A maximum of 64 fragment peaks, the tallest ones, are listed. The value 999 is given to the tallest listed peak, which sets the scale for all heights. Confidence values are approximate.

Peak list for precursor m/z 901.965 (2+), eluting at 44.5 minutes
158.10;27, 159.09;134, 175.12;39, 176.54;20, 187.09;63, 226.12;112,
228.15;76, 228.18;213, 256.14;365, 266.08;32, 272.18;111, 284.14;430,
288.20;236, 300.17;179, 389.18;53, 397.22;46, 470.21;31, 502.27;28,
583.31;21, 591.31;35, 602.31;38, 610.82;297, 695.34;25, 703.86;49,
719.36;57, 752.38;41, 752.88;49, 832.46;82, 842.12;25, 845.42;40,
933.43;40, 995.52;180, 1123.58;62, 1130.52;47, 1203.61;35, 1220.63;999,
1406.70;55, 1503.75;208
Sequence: LWPWPQYIQTSDLR, probability 99%
Molecular formula: C86H123N21O22; Calculated monoisotopic mass: 1801.9152 Da; Matched intensity: 88%; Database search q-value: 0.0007; Protein: Beta-hexosaminidase (HEXA, A0A5F5PPC4); Protein's organism: Equus caballus; Cleavage: one end was not made by the enzyme; Order taken from the database: T10-D12
Assignments:
immonium W 159.09
y1+ 175.12
int PQ 226.12
int WP-CO 256.14
a2+ 272.18
int WP 284.14
y2+ 288.20
b2+ 300.17
int PQY 389.18
b3+ 397.22
int PQYI 502.27
b4+ 583.31
y5+ 591.31
y10-NH3++ 602.31
y10++ 610.82
y11-NH3++ 695.34
y11++ 703.86
y6+ 719.36
y12++ 752.38
y12++ iso1 752.88
y7+ 832.46
y13++ 845.42
y8+ 995.52
y9+ 1123.58
y10-NH3+ 1203.61
y10+ 1220.63
y11+ 1406.70
y12+ 1503.75

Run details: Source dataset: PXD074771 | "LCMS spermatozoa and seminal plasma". Species of origin: Equus caballus. Sample conditions: material: seminal plasma. The peptides come from proteins digested with trypsin. Acquired on Q Exactive HF with HCD.